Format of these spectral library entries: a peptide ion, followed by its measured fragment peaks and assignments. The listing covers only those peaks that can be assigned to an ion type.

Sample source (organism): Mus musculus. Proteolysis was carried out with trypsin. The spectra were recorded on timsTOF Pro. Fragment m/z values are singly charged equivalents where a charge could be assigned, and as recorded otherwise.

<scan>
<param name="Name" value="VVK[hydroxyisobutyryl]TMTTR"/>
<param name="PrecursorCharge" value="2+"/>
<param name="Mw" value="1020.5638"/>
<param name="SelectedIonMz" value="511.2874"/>
<mzs>199.144 276.162 377.216 496.314 508.255 514.331 609.303 805.419 823.435 922.505 1021.571</mzs>
<intensities>2 2 2 3 11 2 27 3 70 32 100</intensities>
<assignment>"b2" "y2" "y3" "b4-18" "y4" "b4" "y5" "y6-18" "y6" "y7" "precursor"</assignment>
</scan>
Confidence in the match: 90%

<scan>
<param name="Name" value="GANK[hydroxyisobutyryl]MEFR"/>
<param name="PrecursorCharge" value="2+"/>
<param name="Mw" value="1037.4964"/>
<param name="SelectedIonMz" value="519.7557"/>
<mzs>215.115 439.228 457.238 491.243 582.268 717.329 796.403 910.445 1038.500</mzs>
<intensities>2 2 10 5 35 3 10 31 100</intensities>
<assignment>"a3" "b4-18" "b4" "y7^2" "y4" "b6" "y5" "y6" "precursor"</assignment>
</scan>
Confidence in the match: 90%

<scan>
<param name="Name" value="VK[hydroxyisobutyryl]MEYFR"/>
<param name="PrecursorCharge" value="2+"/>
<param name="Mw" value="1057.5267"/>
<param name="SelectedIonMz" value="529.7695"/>
<mzs>297.181 314.208 445.251 471.234 475.226 485.254 596.283 614.292 727.327 728.298 745.332 959.463 1058.530</mzs>
<intensities>1 7 2 1 2 5 1 21 2 1 100 29 29</intensities>
<assignment>"b2-17" "b2" "b3" "y6-18^2" "K[hydroxyisobutyryl]ME internal" "y3" "y4-18" "y4" "y5-18" "y5-17" "y5" "y6" "precursor"</assignment>
</scan>
Confidence in the match: 90%